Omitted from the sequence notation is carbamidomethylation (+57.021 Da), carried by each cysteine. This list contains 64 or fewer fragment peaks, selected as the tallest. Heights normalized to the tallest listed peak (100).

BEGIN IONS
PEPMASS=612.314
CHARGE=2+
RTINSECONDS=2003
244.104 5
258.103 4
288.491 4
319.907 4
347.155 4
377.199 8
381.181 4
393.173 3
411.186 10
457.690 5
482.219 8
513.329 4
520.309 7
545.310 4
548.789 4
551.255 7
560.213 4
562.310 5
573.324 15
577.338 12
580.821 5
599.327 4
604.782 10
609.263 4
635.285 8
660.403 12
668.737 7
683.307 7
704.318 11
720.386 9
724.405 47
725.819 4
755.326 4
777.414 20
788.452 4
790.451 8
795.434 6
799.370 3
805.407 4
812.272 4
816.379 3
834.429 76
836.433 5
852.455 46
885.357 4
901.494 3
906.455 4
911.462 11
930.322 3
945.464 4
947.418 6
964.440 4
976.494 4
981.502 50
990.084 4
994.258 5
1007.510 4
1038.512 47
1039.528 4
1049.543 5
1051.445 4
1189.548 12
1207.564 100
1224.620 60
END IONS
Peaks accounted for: 411.186 [b4-H2O], 482.219 [b5-H2O], 520.309 [y4], 577.338 [y5], 660.403 [y6-CH4SO], 704.318 [b7], 724.405 [y6], 795.434 [y7], 852.455 [y8], 981.502 [y9]
Peptide: ELEGAFGLLM[Oxidation]K
How sure: very strong, 99%
Other candidates: none
Modified residues: oxidation on M10; Chemical formula: C55H90N12O17S; Matched intensity: 27%; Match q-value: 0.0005; Organism: Periconia digitata
Looks chimeric with: WGFGGFPVTEK, charge 2, m/z 612.80; its peaks: 244.104 [b2], 377.199 [y3], 720.386 [y6], 834.429 [y8], 1038.512 [y10]

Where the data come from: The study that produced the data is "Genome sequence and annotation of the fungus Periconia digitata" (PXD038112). This one is from Periconia digitata. Experimental condition: strain: Y3 (CNCM I-4278); material: mycelium. Digested with trypsin. The peptides were measured on timsTOF Pro.